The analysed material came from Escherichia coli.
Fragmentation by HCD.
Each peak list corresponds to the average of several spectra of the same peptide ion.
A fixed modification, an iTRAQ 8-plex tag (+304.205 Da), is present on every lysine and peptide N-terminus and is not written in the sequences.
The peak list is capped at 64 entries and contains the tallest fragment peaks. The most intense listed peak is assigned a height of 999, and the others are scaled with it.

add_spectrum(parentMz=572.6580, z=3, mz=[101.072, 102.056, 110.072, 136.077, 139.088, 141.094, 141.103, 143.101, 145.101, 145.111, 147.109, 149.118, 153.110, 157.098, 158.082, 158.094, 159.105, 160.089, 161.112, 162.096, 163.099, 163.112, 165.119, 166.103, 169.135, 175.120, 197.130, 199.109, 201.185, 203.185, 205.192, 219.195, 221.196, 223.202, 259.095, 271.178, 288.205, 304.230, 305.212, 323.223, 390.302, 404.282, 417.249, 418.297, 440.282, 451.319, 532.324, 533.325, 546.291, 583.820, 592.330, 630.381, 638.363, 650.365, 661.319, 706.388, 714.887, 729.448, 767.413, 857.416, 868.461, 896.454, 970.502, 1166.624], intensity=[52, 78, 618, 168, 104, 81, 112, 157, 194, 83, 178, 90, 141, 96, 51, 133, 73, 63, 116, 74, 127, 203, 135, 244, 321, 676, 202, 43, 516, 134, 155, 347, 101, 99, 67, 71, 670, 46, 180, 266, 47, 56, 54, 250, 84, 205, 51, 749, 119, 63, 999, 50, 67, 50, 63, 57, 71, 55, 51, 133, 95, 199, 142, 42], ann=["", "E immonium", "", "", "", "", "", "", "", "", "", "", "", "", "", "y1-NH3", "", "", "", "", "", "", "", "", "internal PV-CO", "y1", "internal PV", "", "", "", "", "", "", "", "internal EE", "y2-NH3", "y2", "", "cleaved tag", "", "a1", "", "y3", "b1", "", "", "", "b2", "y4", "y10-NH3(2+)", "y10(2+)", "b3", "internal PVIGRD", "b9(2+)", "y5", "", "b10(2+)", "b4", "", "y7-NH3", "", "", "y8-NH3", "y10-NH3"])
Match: LDPVIGRDEEIR
Reliability: 99%
Modifications: only the fixed ones
Chemical formula: C67[13C]7H126N21[15N]O24
Share of listed intensity explained: 49%
Organism: Escherichia coli